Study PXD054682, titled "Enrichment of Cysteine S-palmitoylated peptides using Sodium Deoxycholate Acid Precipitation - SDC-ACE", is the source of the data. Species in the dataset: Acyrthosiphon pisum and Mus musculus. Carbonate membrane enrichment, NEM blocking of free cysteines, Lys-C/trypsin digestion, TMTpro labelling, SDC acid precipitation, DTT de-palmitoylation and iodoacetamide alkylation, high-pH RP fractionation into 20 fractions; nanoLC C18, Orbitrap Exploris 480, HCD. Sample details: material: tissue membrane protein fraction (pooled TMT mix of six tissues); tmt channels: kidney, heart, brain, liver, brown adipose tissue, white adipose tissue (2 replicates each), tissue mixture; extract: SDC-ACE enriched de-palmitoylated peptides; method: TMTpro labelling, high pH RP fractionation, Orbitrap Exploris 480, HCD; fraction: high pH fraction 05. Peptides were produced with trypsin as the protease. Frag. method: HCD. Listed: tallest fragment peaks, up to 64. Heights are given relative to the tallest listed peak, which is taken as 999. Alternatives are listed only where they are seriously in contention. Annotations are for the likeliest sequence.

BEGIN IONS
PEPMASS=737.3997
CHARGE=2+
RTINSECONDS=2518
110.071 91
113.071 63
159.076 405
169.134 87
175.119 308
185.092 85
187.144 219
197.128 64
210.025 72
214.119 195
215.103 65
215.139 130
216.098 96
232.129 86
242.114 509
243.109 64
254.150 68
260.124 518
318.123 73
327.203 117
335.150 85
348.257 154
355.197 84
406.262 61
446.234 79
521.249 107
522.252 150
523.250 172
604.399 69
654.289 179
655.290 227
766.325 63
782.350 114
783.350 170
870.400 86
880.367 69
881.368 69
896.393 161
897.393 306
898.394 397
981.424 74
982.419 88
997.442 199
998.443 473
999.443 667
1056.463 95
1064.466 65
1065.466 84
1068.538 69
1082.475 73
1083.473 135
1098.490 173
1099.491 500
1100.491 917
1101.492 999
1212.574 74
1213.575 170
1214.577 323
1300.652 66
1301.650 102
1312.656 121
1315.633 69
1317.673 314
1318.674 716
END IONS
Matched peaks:
- 175.119: y1
- 870.400: y8
- 1068.538: y10
- 406.262: b1
- 604.399: b3
- 110.071: immonium H
Candidate: (+304.21)-TVVHC(+57.02)LNGGGR (90%)
Elemental formula: C55[13C]7H105N19[15N]2O18S | Monoisotopic mass: 1472.7843 Da | Mass error: +0.4 ppm | Matched intensity: 5% | Stretches of unproven order: H4-G10